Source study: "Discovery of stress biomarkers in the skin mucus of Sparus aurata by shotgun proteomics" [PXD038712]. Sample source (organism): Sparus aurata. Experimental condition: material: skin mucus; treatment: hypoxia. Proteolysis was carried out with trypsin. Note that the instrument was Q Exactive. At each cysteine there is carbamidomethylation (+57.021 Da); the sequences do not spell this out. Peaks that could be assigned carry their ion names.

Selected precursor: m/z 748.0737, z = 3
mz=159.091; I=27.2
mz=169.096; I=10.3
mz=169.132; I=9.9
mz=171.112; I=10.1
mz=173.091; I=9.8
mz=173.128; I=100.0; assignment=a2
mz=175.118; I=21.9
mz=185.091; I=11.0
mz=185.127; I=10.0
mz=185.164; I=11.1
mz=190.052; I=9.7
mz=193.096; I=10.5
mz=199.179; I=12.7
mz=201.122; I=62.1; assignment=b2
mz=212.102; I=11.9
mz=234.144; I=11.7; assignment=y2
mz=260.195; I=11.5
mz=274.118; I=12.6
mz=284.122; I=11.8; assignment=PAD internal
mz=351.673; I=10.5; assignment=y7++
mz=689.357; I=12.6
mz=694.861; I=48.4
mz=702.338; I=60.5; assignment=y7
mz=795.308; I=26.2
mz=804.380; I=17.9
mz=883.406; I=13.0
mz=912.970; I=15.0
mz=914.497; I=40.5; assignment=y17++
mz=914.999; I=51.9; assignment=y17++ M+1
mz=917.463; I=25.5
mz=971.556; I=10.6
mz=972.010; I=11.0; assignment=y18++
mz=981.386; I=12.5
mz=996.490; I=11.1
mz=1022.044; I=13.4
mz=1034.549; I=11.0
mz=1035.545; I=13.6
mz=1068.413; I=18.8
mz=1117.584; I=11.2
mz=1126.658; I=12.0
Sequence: SIVDPLVRVEIYGVPADNASK
How sure: 0.90
Close rivals: none close
Modifications: none | Formula: C100H164N26O32 | Monoisotopic mass: 2241.2005 Da | Explained intensity: 44% | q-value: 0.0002 | Observed mass: 2241.199 Da